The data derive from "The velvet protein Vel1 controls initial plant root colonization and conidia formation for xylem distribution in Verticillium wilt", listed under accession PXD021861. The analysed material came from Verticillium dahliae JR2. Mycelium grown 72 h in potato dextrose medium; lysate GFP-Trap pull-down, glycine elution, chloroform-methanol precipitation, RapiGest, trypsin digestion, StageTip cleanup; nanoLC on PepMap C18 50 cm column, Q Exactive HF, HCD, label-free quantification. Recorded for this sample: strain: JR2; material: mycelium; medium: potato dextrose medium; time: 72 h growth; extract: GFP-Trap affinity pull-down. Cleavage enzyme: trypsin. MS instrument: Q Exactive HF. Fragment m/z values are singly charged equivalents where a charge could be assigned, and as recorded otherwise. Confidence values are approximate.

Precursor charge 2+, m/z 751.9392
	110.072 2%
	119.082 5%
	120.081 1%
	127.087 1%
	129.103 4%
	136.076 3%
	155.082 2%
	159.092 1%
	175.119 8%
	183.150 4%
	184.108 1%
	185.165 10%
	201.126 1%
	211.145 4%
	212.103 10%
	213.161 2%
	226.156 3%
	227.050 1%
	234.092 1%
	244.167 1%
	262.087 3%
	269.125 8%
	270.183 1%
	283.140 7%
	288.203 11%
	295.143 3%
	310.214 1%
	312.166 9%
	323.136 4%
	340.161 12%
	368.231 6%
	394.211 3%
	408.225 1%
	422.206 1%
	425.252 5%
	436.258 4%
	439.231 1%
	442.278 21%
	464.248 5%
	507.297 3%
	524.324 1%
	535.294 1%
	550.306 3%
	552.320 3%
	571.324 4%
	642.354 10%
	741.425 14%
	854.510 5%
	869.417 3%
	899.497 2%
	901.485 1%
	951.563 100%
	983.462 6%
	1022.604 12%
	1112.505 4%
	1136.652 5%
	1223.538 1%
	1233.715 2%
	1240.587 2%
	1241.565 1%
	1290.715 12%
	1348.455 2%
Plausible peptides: {"LVGPNAPIVAEPGLR": 0.99}
Modifications: none; Theoretical neutral mass: 1501.8617 Da; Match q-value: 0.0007; Measured neutral mass: 1501.864 Da; Peptide ends: one end was not made by the enzyme
Interpreted peaks: 127.087 is GP-CO internal, 155.082 is GP internal, 175.119 is y1, 183.150 is PI-CO internal, 184.108 is PN-CO internal, 185.165 is a2, 211.145 is PI internal, 212.103 is PN internal, 213.161 is b2, 269.125 is GPN internal, 270.183 is b3, 283.140 is PNA internal, 288.203 is y2, 310.214 is PIV internal, 340.161 is GPNA internal, 425.252 is y4-NH3, 442.278 is y4, 464.248 is b5-NH3, 524.324 is a6, 535.294 is b6-NH3, 552.320 is b6, 571.324 is y5, 642.354 is y6, 741.425 is y7, 854.510 is y8, 951.563 is y9, 1022.604 is y10, 1136.652 is y11, 1233.715 is y12, 1290.715 is y13